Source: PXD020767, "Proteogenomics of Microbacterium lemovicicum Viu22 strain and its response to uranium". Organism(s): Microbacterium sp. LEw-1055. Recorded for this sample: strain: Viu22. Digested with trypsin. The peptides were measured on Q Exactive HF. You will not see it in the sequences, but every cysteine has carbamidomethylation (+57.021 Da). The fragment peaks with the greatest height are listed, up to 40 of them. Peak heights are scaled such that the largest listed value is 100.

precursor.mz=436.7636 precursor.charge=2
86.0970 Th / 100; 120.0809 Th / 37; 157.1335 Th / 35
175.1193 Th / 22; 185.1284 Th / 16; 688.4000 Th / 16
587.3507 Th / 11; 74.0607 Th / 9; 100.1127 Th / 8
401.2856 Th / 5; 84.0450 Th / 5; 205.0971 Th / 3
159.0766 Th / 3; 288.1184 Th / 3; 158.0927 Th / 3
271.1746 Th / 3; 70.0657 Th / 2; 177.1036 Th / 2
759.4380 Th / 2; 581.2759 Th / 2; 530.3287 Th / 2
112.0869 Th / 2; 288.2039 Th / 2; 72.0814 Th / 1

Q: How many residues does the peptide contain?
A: 8 amino acid residues.

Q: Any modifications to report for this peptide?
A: None to report.

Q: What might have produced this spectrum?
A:
- LATGELLR, 99%

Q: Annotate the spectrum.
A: 74.0607 immonium T, 84.0450 immonium E-H2O, 86.0970 immonium L/I, 112.0869 immonium R-NH3, 157.1335 a2, 158.0927 y1-NH3, 159.0766 int TG, 175.1193 y1, 185.1284 b2, 271.1746 y2-NH3, 288.1184 int TGE, 288.2039 y2, 401.2856 y3, 530.3287 y4, 587.3507 y5, 688.4000 y6, 759.4380 y7

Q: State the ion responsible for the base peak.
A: m/z 86.0970 corresponds to immonium L/I, i.e. the immonium ion of leucine or isoleucine.

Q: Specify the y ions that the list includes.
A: y1, y2, y3, y4, y5, y6 and y7.

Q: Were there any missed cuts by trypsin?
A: No missed sites.